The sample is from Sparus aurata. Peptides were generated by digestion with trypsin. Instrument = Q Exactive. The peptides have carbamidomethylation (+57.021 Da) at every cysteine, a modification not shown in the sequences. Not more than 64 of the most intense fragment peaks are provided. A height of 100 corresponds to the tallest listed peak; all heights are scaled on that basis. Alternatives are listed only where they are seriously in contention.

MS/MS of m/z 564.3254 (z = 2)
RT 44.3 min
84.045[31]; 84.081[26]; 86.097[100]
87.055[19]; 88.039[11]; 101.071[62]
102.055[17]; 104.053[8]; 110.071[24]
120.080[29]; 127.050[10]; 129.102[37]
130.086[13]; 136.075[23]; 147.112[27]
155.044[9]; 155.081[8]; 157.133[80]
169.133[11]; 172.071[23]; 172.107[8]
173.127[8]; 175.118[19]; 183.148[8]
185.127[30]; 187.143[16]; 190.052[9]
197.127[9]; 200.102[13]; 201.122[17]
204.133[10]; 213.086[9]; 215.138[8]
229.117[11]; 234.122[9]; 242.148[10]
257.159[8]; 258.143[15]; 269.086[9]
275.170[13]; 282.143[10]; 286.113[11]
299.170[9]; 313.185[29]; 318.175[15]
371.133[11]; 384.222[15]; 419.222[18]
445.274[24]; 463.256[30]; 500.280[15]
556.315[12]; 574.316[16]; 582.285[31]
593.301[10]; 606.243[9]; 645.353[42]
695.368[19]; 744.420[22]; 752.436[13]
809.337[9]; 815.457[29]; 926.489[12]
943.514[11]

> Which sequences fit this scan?
AIQAVAEGLQK (confidence 99%)

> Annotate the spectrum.
Imm-L/I at 86.10, a2+ at 157.13, Imm-Q at 101.07, y6+ at 645.35, y1-H2O+ at 129.10, Imm-E-H2O at 84.05, b2+ at 185.13, y9-H2O++ at 463.26, y8+ at 815.46, b3+ at 313.19, y1+ at 147.11, Imm-K-NH3 at 84.08, y4+ at 445.27, y7+ at 744.42, Imm-E at 102.06, y5+ at 574.32, y2-NH3+ at 258.14, b4+ at 384.22, y1-NH3+ at 130.09, y2+ at 275.17, internal-QA at 200.10, y9-NH3+ at 926.49, y9+ at 943.51, internal-IQ at 242.15, internal-QAV at 299.17, y2-H2O+ at 257.16, internal-QA-CO at 172.11
Probably co-isolated: GNNFLYTNGK/2 at m/z 564.28, with b2+ at 172.07, y2+ at 204.13, b3+ at 286.11, y3+ at 318.18, y4+ at 419.22, y5+ at 582.29, y6+ at 695.37